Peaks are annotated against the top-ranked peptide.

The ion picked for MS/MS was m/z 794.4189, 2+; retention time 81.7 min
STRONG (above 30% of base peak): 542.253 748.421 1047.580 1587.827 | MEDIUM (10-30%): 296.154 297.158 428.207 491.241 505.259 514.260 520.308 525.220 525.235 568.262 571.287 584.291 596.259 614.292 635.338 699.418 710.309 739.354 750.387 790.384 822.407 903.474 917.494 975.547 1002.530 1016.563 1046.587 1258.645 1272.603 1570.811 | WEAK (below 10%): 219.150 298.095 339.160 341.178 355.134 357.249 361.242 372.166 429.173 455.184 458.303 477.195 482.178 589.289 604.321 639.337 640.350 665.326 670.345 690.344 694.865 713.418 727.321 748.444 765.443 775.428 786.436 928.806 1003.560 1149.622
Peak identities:
m/z 357.249: y3
m/z 429.173: b5
m/z 514.260: a6
m/z 520.308: y4
m/z 525.235: b6-NH3
m/z 542.253: b6
m/z 596.259: b7-NH3
m/z 635.338: y5
m/z 710.309: b8-NH3
m/z 748.421: y6
m/z 750.387: y14-NH3++
m/z 822.407: b9-H2O
m/z 975.547: y8
m/z 1046.587: y9
m/z 1587.827: prec
Call: ANEGGLANILDYIPK 0.99
Chemical formula: C71H114N18O23
Calculated monoisotopic mass: 1586.8304 Da
Matched intensity: 39%
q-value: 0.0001
Stretches of unproven order: A1-G5, N8-I9, I13-K15

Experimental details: Protease: trypsin.